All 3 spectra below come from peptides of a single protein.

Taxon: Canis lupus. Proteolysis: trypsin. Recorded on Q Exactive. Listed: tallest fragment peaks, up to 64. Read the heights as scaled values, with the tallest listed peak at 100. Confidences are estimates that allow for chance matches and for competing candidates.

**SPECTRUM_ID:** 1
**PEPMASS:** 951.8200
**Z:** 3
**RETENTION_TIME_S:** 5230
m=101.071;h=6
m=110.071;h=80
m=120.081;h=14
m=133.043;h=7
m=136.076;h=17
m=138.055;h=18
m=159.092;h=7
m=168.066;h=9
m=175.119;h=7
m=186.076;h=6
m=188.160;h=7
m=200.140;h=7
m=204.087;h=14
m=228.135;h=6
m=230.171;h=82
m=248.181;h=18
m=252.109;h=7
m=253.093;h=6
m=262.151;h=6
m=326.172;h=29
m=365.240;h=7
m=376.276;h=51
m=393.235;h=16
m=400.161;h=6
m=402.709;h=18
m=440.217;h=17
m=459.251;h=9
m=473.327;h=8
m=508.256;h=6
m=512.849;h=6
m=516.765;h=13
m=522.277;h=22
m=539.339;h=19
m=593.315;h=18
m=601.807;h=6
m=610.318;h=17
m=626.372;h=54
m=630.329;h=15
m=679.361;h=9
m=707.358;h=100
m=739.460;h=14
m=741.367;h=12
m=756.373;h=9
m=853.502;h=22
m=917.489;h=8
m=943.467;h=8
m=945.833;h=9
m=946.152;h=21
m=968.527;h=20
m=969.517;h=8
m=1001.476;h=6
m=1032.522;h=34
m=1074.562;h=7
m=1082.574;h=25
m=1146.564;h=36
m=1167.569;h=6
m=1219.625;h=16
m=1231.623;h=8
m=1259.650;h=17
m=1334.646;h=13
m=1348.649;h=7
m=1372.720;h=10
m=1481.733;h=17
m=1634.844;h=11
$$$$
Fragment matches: 376.276 [y1 +K(+229.16)] | 539.339 [y2 +Y] | 626.372 [y3 +S] | 739.460 [y4 +I] | 853.502 [y5 +N] | 968.527 [y6 +D] | 1082.574 [y7 +N] | 1219.625 [y8 +H] | 610.318 [y8^2] | 1334.646 [y9 +D] | 1481.733 [y10 +F] | 741.367 [y10^2] | 393.235 [b1 +(+229.16)-Y] | 522.277 [b2 +E] | 593.315 [b3 +A] | 707.358 [b4 +N] | 917.489 [b6 +PL] | 1032.522 [b7 +D] | 1146.564 [b8 +N] | 1259.650 [b9 +I] | 1372.720 [b10 +I] | 1634.844 [b12 +FD] | 943.467 [b14^2 +HN] | 601.807 [y8-NH3^2] | 365.240 [a1] | 679.361 [a4] | 946.152 [parent-NH3^3] | 200.140 [internal NI-CO] | 228.135 [internal NI] | 252.109 [internal HN] | 253.093 [internal DH] | 326.172 [internal PLD] | 400.161 [internal FDH] | 440.217 [internal NPLD] | 110.071 [immonium H] | 120.081 [immonium F] | 136.076 [immonium Y] | 230.171 [cleaved tag]
Putative IDs:
1. (+229.16)-YEANPLDNIIFDHNDNISYK(+229.16), firm, 99%

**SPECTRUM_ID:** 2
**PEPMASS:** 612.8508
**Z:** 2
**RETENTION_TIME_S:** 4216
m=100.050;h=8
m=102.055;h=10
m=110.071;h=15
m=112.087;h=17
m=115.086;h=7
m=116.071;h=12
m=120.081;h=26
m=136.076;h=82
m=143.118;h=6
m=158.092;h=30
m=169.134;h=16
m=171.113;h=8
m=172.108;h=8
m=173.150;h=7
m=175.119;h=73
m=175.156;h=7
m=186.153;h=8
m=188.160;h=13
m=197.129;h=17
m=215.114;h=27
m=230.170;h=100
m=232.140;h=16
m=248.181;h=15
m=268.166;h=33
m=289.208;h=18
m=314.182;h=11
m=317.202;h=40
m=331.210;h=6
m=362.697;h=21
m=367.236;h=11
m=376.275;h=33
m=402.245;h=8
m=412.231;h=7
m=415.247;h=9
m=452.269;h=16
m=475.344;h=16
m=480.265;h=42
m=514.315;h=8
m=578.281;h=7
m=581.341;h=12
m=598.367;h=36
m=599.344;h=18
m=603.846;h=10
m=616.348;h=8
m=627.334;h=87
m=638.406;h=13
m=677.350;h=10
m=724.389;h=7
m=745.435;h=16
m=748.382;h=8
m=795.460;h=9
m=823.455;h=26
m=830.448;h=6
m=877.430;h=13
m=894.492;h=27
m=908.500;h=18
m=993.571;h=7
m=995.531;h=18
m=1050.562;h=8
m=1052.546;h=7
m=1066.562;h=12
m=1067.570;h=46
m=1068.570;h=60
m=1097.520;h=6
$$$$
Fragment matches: 175.119 [y1 +R] | 232.140 [y2 +G] | 331.210 [y3 +V] | 402.245 [y4 +A] | 598.367 [y6 +PV] | 745.435 [y7 +F] | 908.500 [y8 +Y] | 317.202 [b1 +(+229.16)-S] | 480.265 [b2 +Y] | 627.334 [b3 +F] | 724.389 [b4 +P] | 823.455 [b5 +V] | 894.492 [b6 +A] | 158.092 [y1-NH3] | 215.114 [y2-NH3] | 314.182 [y3-NH3] | 581.341 [y6-NH3] | 289.208 [a1] | 452.269 [a2] | 599.344 [a3] | 795.460 [a5] | 603.846 [parent-H2O^2] | 143.118 [internal VA-CO] | 169.134 [internal PV-CO] | 171.113 [internal VA] | 197.129 [internal PV] | 268.166 [internal PVA] | 367.236 [internal PVAV] | 112.087 [immonium R-NH3] | 120.081 [immonium F] | 136.076 [immonium Y] | 230.170 [cleaved tag]
Putative IDs:
1. (+229.16)-SYFPVAVGR, firm, 99%
Likely also present: (+229.16)-SC(+57.02)TVAEYGVYVK(+229.16)/3 at m/z 612.00, with 376.275 [y1] | 475.344 [y2] | 578.281 [b3] | 638.406 [y3] | 677.350 [b4] | 748.382 [b5] | 877.430 [b6] | 1097.520 [b8]

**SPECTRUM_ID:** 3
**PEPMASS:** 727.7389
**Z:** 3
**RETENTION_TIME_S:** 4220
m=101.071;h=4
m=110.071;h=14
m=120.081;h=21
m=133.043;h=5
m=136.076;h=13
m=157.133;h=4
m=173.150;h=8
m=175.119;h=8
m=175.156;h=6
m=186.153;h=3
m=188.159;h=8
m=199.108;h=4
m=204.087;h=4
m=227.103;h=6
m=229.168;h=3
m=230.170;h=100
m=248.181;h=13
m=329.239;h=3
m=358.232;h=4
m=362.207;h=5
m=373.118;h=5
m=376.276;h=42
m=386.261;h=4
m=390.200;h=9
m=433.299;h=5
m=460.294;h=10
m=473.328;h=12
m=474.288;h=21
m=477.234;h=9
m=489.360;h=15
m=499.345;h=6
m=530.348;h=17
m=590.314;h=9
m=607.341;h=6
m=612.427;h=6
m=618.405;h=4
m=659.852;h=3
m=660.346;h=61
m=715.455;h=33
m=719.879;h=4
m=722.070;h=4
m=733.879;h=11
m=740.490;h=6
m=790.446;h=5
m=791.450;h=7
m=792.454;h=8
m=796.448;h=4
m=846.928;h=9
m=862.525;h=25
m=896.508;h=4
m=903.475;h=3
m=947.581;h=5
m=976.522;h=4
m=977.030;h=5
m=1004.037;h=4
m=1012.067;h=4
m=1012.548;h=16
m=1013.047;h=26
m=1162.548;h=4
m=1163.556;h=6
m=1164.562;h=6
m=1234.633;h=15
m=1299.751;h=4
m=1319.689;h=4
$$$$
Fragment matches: 376.276 [y1 +K(+229.16)] | 489.360 [y2 +I] | 618.405 [y3 +E] | 715.455 [y4 +P] | 358.232 [y4^2] | 862.525 [y5 +F] | 1234.633 [y8 +PC(+57.02)D] | 796.448 [y9^2 +K(+229.16)] | 896.508 [y11^2 +SL] | 390.200 [b1 +(+229.16)-C(+57.02)] | 477.234 [b2 +S] | 590.314 [b3 +L] | 947.581 [b4 +K(+229.16)] | 474.288 [b4^2] | 1319.689 [b7 +PC(+57.02)D] | 660.346 [b7^2] | 733.879 [b8^2 +F] | 846.928 [b10^2 +PE] | 903.475 [b11^2 +I] | 362.207 [a1] | 722.070 [parent-NH3^3] | 199.108 [internal PE-CO] | 227.103 [internal PE] | 373.118 [internal PC(+57.02)D] | 120.081 [immonium F] | 133.043 [immonium C(cam)] | 230.170 [cleaved tag]
Putative IDs:
1. (+229.16)-C(+57.02)SLK(+229.16)PC(+57.02)DFPEIK(+229.16), firm, 99%

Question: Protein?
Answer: Complement factor H (CFH, A0A8C0S2A6).

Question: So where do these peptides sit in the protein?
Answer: CSLKPCDFPEIK (320-331), SYFPVAVGR (341-349), YEANPLDNIIFDHNDNISYK (757-776).

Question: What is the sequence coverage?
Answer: 3% (41 of 1233 residues).